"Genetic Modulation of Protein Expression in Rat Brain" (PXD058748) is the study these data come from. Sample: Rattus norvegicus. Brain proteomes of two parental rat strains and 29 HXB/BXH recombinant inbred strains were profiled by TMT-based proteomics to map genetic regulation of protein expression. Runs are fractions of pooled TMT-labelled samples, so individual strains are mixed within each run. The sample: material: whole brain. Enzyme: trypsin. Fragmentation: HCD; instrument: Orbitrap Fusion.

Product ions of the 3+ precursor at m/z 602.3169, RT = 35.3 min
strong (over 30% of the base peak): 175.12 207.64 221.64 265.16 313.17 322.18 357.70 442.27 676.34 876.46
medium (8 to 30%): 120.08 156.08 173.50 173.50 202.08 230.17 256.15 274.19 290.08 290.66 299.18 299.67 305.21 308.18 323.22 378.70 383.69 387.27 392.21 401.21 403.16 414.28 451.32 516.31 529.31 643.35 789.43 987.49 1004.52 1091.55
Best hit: [TMTpro]-HSNASQSLC[Carbamidomethyl]EIVR [very strong]
PTMs: a TMTpro tag on the N-terminus and carbamidomethylation on C9
Elemental formula: C68[13C]7H126N22[15N]2O25S
Theoretical neutral mass: 1803.9222 Da
Share of listed intensity explained: 77%
Bond coverage: 12 of 12
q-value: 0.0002
Organism: Rattus norvegicus
Order taken from the database: none
Annotation:
322.18: b3 2+
313.17: b3-H2O 2+
876.46: y7
442.27: b1
221.64: b1 2+
357.70: b4 2+
676.34: y5
175.12: y1
265.16: b2 2+
392.21: b5-H2O 2+
305.21: tag ion
414.28: a1
789.43: y6
274.19: y2
387.27: y3
256.15: b2-H2O 2+
516.31: y4
1004.52: y8
1091.55: y9
290.08: internal-C[Carbamidomethyl]E
403.16: internal-LC[Carbamidomethyl]E
643.35: b3
987.49: y8-NH3
202.08: internal-SN
529.31: b2
401.21: b5 2+